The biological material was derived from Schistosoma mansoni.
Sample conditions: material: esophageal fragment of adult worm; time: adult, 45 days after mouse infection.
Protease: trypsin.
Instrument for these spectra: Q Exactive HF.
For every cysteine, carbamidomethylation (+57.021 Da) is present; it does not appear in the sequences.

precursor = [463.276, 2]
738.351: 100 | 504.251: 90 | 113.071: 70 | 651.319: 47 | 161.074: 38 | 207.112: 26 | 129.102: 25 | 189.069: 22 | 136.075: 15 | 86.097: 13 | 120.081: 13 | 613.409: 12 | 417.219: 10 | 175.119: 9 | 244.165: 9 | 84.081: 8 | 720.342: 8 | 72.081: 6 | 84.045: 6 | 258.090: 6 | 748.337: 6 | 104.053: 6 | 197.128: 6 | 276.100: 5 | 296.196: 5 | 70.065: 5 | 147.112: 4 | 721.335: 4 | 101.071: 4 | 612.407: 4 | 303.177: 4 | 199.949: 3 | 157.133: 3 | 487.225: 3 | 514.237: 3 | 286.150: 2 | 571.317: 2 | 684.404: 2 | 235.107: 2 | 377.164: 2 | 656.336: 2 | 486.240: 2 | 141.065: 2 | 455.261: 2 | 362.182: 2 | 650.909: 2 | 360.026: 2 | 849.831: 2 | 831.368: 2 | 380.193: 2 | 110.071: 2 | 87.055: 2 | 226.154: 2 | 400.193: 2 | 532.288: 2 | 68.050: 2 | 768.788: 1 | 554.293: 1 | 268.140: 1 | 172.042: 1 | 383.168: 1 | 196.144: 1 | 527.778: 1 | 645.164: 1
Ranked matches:
  QLIQAQPK (90%)
Modified residues: none
Formula: C41H72N12O12
Calculated mass: 924.5393 Da
Share of listed intensity explained: 13%
Bonds covered: 4 of 7
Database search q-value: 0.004
Order not shown by the fragments: Q1-L2, Q4-Q6
Ions assigned: 147.112 is y1, 244.165 is y2, 571.317 is y5, 684.404 is y6, 129.102 is y1-H2O, 226.154 is y2-H2O, 554.293 is y5-NH3, 101.071 is a1, 70.065 is immonium P, 84.045 is immonium Q-NH3, 84.081 is immonium K-NH3, 86.097 is immonium L/I
Likely co-fragmented peptide: GMSFSNQR/2 at m/z 463.71, with 175.119 is y1, 189.069 is b2, 276.100 is b3, 303.177 is y2, 417.219 is y3, 504.251 is y4, 651.319 is y5, 738.351 is y6